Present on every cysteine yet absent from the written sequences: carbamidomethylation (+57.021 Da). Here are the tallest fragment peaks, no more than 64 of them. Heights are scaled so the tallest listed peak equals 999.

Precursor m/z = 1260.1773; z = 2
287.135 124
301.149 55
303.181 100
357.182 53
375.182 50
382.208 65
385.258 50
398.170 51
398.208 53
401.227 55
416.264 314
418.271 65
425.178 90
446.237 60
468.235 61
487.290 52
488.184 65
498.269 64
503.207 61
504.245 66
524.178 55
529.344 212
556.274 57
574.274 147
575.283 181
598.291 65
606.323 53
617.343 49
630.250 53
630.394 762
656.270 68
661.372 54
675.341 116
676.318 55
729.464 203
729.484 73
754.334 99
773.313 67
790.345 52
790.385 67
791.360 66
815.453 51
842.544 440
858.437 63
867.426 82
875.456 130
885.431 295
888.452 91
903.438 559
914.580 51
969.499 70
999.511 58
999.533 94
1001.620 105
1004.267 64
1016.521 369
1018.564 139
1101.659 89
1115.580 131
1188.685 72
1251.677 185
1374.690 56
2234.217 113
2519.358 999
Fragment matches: y2+ +QR (303.181), y3+ +L (416.264), y4+ +I (529.344), y5+ +T (630.394), y6+ +V (729.464), y7+ +L (842.544), y10+ +TSA (1101.659), y11+ +S (1188.685), b4+ (375.182), b6+ +QA (574.274), b7+ +T (675.341), b8+ +D (790.345), b9+ +I (903.438), b10+ +I (1016.521), b11+ +V (1115.580), b4-H2O+ (357.182), b6-H2O+ (556.274), b9-H2O+ (885.431), b10-NH3+ (999.511), prec-NH3++ (1251.677), prec+ (2519.358), int(SQA) (287.135), int(QAT) (301.149)
Peptide: SSLSQATDIIVDTSTSALVTILQR
Confidence in the match: 0.99
Competing matches: n/a
Modified residues: none | Calculated mass: 2518.3490 Da | Precursor mass error: -3.6 ppm | Matched intensity: 65% | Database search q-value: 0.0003 | Measured neutral mass: 2518.340 Da | Order not fixed by the main ion series: S1-S4, Q5-A6, D12-T13, T15-A17, Q23-R24

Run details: The digest was prepared with trypsin. Note that the instrument was timsTOF Pro.